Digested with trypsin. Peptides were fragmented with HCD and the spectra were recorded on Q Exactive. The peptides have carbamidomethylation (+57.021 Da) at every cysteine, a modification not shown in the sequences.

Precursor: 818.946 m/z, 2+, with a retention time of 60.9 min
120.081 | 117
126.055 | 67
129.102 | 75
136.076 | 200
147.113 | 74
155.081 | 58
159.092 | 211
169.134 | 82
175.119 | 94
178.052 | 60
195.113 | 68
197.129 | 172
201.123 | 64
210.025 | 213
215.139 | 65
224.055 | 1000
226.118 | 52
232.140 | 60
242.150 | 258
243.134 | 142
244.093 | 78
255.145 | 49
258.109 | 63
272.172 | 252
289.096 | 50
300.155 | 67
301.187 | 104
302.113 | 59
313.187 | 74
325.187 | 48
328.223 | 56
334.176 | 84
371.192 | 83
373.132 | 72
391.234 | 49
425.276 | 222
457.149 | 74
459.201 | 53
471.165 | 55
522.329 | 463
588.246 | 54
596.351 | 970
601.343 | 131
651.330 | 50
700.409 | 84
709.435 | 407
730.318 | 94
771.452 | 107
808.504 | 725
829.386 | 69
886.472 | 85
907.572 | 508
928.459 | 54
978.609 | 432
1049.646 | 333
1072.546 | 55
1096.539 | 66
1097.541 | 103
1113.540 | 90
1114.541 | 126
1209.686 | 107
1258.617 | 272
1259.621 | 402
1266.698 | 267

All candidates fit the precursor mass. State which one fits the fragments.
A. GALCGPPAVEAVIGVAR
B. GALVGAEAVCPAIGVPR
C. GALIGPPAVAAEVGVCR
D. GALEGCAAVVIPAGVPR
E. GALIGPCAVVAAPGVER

D, namely GALEGCAAVVIPAGVPR. Compare the matched b and y ions: 3 for A, 6 for B, 2 for C, 16 for D and 2 for E.

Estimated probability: 99%
Peak annotations:
175.12 y1
272.17 y2
596.35 y6
709.44 y7
808.50 y8
907.57 y9
978.61 y10
1049.65 y11
1209.69 y12
1266.70 y13
242.15 b3
371.19 b4
588.25 b6
730.32 b8
829.39 b9
928.46 b10
255.15 y2-NH3
169.13 internal-VP-CO
197.13 internal-VP
215.14 internal-LE-CO
226.12 internal-PAG
243.13 internal-LE
289.10 internal-GCA
300.16 internal-LEG
325.19 internal-PAGV